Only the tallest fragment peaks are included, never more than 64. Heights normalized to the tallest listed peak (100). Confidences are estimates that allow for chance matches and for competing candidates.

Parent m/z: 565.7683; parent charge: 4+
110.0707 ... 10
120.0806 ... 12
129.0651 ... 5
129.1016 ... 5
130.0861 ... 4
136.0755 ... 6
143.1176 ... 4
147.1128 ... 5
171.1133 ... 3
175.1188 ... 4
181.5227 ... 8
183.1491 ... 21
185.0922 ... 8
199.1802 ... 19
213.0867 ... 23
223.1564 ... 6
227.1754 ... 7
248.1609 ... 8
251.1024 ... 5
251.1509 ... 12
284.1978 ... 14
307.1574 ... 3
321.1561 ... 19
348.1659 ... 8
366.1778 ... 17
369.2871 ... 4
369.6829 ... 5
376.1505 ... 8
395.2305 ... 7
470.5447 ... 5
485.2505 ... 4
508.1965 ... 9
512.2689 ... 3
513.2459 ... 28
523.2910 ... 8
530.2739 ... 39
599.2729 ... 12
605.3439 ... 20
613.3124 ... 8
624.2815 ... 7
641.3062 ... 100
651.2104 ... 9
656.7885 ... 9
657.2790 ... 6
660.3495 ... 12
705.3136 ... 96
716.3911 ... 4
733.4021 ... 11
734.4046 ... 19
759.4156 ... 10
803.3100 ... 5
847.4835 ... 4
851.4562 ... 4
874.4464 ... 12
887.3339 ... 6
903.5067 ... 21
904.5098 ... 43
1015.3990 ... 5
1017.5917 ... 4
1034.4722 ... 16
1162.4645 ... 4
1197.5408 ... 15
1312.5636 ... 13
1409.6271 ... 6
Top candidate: HLDFQPLPDYC(cam)DVHQFTK - confident, 99%
Modified residues: carbamidomethylation on C11; Calculated monoisotopic mass: 2259.0419 Da; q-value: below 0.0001; Protein match: DnaJ domain-containing protein (TGME49_232050, A0A125YZM0); Position in protein: 775-792; Taxon: Toxoplasma gondii
Assignments:
H immonium: 110.07
F immonium: 120.08
y1-H2O+: 129.10
y1-NH3+: 130.09
Y immonium: 136.08
y1+: 147.11
int. PD-CO: 185.09
int. PD: 213.09
a2+: 223.16
y2+: 248.16
b2+: 251.15
b5++: 321.16
b3-H2O+: 348.17
b3+: 366.18
b6++: 369.68
int. PDY: 376.15
y3+: 395.23
y11+++: 470.54
a4+: 485.25
b4+: 513.25
y4+: 523.29
y9++: 599.27
a5+: 613.31
b5-NH3+: 624.28
b5+: 641.31
int. PDYC(cam)D: 651.21
y10++: 656.79
y5+: 660.35
y11++: 705.31
y6+: 759.42
y7+: 874.45
y8+: 1034.47
y9+: 1197.54
y10+: 1312.56
y11+: 1409.63
Probable co-eluting peptide: LLGIQPYGLR [z=2] - y1+ 175.12, b2+ 227.18, b3+ 284.20, y5+ 605.34, y6+ 733.40, y8+ 903.51

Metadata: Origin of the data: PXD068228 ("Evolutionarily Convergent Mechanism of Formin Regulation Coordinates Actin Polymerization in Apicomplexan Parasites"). The sample derives from Toxoplasma gondii ME49. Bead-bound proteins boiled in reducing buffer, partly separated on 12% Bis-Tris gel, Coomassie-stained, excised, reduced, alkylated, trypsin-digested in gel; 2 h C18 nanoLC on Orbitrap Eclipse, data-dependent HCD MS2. Sample conditions: strain: ME49; extract: in-gel tryptic digest. Digestion enzyme: trypsin. Instrument of acquisition: Orbitrap Eclipse.